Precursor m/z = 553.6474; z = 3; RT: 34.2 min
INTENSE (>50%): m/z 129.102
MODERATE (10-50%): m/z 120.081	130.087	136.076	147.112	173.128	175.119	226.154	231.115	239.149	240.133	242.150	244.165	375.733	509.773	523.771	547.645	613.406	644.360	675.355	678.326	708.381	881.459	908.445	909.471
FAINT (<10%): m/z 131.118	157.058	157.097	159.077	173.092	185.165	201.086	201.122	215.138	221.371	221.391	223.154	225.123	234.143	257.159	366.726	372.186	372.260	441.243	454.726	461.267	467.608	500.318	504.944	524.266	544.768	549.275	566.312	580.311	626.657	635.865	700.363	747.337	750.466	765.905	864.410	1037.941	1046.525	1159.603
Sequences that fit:
1. [-17.0265]-QFLFRPHHIQKPK: 99%
Modifications: cyclisation to pyroglutamate on the N-terminus; Intensity explained: 60%; Bond coverage: 8 of 12; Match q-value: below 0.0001; Precursor neutral mass: 1657.920 Da; Residues the ladder does not order: Q1-L3, F4-R5, P6-H7
Peak annotations:
120.081 immonium F
129.102 y1-18
130.087 y1-17
147.112 y1
226.154 y2-18
231.115 a2
242.150 y4-17^2+
244.165 y2
257.159 int. QK
372.186 b3
372.260 y3
375.733 y6^2+
500.318 y4
523.771 b8^2+
547.645 precursor-18^3+
580.311 b9^2+
613.406 y5
635.865 y10-17^2+
675.355 b5
708.381 b11^2+
750.466 y6
909.471 b7
1046.525 b8
1159.603 b9

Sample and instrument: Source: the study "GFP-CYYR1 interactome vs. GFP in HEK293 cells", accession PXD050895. The sample analysed here came from Homo sapiens. The sample: strain: HEK293; material: cell lysate; extract: GFP-Trap affinity pull-down. For digestion, trypsin was used. Spectra were recorded on Q Exactive HF-X using HCD fragmentation.